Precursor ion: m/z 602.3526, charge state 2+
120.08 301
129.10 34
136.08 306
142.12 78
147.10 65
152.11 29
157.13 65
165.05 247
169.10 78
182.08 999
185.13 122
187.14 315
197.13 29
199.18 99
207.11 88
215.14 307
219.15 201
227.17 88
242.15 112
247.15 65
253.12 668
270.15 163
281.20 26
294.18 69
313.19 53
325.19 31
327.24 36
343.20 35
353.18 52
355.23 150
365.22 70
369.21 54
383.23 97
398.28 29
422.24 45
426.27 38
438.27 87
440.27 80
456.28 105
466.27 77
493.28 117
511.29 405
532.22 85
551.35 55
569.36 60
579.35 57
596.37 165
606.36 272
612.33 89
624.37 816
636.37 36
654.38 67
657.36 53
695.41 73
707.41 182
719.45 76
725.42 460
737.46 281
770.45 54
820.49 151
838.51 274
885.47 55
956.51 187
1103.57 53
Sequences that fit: {"ITPATLGALIAY": "99%"}
Modified residues: none; Calculated monoisotopic mass: 1202.6911 Da; Precursor mass error: -0.4 ppm; Share of listed intensity explained: 54%; Cleavage: one end was not made by the enzyme; Order not shown by the fragments: I1-T2, P3-A4, T5-G7
Annotated peaks: imm Y (136.08), int AL-CO (157.13), y1 (182.08), int AL (185.13), a2 (187.14), b2-H2O (197.13), b2 (215.14), int LGA (242.15), y2 (253.12), int TPA (270.15), b3-H2O (294.18), int ATLG (343.20), a4 (355.23), b4-H2O (365.22), b4 (383.23), b5-H2O (466.27), int PATLGA (511.29), b6-H2O (579.35), b7-H2O (636.37), b7 (654.38), b8-H2O (707.41), b8 (725.42), b9-H2O (820.49), b9 (838.51)

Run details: Digest: trypsin.